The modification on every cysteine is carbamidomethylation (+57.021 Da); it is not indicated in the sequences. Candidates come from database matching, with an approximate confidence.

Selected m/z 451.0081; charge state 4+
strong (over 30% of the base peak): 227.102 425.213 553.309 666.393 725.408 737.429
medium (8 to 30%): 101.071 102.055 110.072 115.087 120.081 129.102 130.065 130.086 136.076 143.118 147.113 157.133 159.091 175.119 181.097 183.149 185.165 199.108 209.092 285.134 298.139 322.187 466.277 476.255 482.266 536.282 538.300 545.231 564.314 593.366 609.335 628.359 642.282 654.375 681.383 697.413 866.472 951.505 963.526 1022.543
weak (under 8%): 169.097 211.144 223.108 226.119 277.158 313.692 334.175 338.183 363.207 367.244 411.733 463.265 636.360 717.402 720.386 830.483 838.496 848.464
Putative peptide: IPIRWTAPEAISYRK (prob. 99%)
Chemical formula: C84H133N23O21
Precursor mass error: -0.7 ppm
Matched intensity: 49%
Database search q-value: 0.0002
Order not fixed by the main ion series: I1-P2, I3-A7, Y13-R14
Identified fragments:
* 147.113 = y1
* 466.277 = y3
* 553.309 = y4
* 277.158 = y4++
* 666.393 = y5
* 737.429 = y6
* 866.472 = y7
* 963.526 = y8
* 482.266 = y8++
* 211.144 = b2
* 838.496 = b7
* 129.102 = y1-H2O
* 130.086 = y1-NH3
* 536.282 = y4-NH3
* 848.464 = y7-H2O
* 183.149 = a2
* 298.139 = internal-APE
* 367.244 = internal-PIR
* 654.375 = internal-PIRWT
* 725.408 = internal-PIRWTA
* 102.055 = immonium E
* 136.076 = immonium Y
* 159.091 = immonium W

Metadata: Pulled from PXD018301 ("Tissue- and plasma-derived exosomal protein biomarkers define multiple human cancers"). Species listed for the study: Homo sapiens and Mus musculus. Recorded for this sample: strain: Pan02 (pancreatic cancer cell line); material: exosomes from cell culture supernatant; extract: sequential ultracentrifugation, tryptic digest. The enzyme used for digestion was trypsin. MS2 fragmentation method: HCD.